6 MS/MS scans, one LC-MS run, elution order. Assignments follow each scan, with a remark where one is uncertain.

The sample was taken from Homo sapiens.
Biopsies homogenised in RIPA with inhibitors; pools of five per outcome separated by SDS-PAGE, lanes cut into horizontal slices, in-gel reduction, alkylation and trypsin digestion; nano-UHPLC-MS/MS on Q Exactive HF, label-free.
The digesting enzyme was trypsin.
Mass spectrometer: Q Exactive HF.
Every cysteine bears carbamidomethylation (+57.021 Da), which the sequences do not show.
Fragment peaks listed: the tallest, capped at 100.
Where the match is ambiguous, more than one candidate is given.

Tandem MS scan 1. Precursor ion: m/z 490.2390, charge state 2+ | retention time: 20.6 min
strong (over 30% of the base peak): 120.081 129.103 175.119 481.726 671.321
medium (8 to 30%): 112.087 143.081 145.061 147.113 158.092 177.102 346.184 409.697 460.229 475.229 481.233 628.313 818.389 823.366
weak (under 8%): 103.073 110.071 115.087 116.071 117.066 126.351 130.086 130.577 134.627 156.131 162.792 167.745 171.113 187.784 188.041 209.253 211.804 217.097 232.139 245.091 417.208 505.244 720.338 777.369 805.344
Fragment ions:
175.12,y1 +R
232.14,y2 +G
346.18,y3 +N
475.23,y4 +E
145.06,b2 +SG
505.24,b5 +FGR
805.34,b8 +ENG
158.09,y1-NH3
671.32,y6-NH3
818.39,y7-NH3
409.70,y7-NH3^2
117.07,a2
481.23,p-H2O^2
481.73,p-NH3^2
112.09,immonium R-NH3
120.08,immonium F
Match: SGFGRENGR - confident
Mass error: +0.3 ppm; Share of listed intensity explained: 61%; Measured neutral mass: 978.463 Da

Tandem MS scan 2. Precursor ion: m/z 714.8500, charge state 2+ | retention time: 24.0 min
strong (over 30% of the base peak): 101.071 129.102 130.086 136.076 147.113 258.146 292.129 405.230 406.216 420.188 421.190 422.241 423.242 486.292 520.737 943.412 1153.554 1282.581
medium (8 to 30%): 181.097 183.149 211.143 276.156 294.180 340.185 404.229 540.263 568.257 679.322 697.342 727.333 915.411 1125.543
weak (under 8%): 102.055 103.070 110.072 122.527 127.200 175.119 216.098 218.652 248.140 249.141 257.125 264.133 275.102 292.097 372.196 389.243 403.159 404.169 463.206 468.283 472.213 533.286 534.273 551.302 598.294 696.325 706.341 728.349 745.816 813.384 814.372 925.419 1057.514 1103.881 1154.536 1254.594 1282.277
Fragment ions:
147.11,y1 +K
276.16,y2 +E
389.24,y3 +L
486.29,y4 +P
1057.51,y9
216.10,b2 +SQ
372.20,b3 +R
598.29,b5 +PE
727.33,b6 +E
814.37,b7 +S
943.41,b8 +E
472.21,b8^2
520.74,b9^2 +P
1153.55,b10 +L
1282.58,b11 +E
129.10,y1-H2O
130.09,y1-NH3
258.15,y2-H2O
468.28,y4-H2O
813.38,y7-H2O
463.21,b8-H2O^2
915.41,a8
1254.59,a11
706.34,p-NH3^2
340.19,internal EPL
101.07,immonium Q
102.06,immonium E
Match: SQRPEESEPLEK - confident
Mass error: -2.7 ppm; Share of listed intensity explained: 44%; Measured neutral mass: 1427.685 Da

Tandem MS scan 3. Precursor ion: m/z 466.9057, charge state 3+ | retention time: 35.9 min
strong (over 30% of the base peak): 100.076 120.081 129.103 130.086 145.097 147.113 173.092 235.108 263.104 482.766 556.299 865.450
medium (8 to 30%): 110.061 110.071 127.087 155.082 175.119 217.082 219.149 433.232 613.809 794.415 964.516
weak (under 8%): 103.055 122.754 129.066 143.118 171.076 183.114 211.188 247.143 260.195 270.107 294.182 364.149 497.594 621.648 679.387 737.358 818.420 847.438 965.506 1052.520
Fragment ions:
147.11,y1 +K
294.18,y2 +F
679.39,y6
794.42,y7 +D
865.45,y8 +A
433.23,y8^2
964.52,y9 +V
482.77,y9^2
556.30,y10^2 +F
613.81,y11^2 +D
173.09,b2 +AT
129.10,y1-H2O
130.09,y1-NH3
847.44,y8-H2O
155.08,b2-H2O
270.11,b3-H2O
145.10,a2
129.07,internal AG
217.08,internal TD
219.15,internal FV-CO
235.11,internal DF-CO
247.14,internal FV
263.10,internal DF
364.15,internal TDF
120.08,immonium F
Match: ATDFVADRAGTFK - confident
Mass error: +1.0 ppm; Share of listed intensity explained: 80%; Measured neutral mass: 1397.695 Da

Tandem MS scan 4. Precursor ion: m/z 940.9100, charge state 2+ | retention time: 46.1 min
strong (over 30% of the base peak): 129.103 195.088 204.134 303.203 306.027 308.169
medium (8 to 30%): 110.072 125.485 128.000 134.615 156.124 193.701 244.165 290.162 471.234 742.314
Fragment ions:
204.13,y2 +GK
303.20,y3 +V
195.09,b2 +HG
308.17,b3 +L
471.23,b4 +Y
129.10,y1-H2O
290.16,b3-H2O
110.07,immonium H
Match: HGLYGDNVEEMDSMVGK - probable
Mass error: -1.4 ppm; Share of listed intensity explained: 66%; Measured neutral mass: 1879.805 Da

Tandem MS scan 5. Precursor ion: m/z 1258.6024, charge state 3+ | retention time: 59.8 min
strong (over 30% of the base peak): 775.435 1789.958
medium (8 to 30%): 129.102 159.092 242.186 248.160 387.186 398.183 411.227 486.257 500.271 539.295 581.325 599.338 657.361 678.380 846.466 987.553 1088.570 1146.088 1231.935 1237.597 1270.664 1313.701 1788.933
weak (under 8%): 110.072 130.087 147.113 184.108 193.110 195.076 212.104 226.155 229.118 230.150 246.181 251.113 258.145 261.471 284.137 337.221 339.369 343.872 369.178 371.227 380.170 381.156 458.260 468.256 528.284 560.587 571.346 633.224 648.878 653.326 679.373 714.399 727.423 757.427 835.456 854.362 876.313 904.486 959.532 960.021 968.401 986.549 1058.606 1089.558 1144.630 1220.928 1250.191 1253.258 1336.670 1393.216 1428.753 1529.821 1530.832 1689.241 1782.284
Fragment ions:
147.11,y1 +K
248.16,y2 +T
411.23,y3 +Y
581.33,y5 +GL
678.38,y6 +P
775.44,y7 +P
846.47,y8 +A
1088.57,y10 +NQ
1313.70,y12 +PK
657.36,y12^2
714.40,y13^2 +N
835.46,y15^2 +LE
1270.66,y23^2
212.10,b2 +NP
398.18,b3 +W
876.31,b7
129.10,y1-H2O
130.09,y1-NH3
230.15,y2-H2O
757.43,y7-H2O
195.08,b2-NH3
380.17,b3-H2O
381.16,b3-NH3
184.11,a2
226.16,internal PK
284.14,internal PW
468.26,internal PKNQ
528.28,internal PPGLY
539.30,internal PKNQA
110.07,immonium H
159.09,immonium W
Match: NPWSM(ox)DENLMHISYEAGILENPKNQAPPGLYTK - likely; else NPWSMDENLM(ox)HISYEAGILENPKNQAPPGLYTK - unlikely
Measured neutral mass: 3772.785 Da

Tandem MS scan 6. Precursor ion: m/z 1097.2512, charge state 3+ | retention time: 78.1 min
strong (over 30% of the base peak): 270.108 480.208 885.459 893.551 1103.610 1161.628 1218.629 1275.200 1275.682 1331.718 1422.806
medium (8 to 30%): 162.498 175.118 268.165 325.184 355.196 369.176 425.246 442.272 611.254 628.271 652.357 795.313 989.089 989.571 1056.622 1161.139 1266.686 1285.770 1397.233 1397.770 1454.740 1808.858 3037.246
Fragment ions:
175.12,y1 +R
442.27,y4 +PGI
893.55,y8
1056.62,y9 +Y
1285.77,y11 +TK
1422.81,y12 +H
989.09,y17^2
1103.61,y20^2 +GGD
1161.14,y21^2 +D
1218.63,y22^2 +D
1275.20,y23^2 +L
1331.72,y24^2 +I
1397.23,y25^2 +M
270.11,b3 +DGP
628.27,b6 +LNM
425.25,y4-NH3
1266.69,y23-NH3^2
480.21,b5-NH3
611.25,b6-NH3
268.17,internal GPL
325.18,internal PLN
Match: DGPLNMILDDGGDLTNLIHTKYPQLLPGIR - probable
Mass error: +4.3 ppm; Share of listed intensity explained: 70%; Measured neutral mass: 3288.732 Da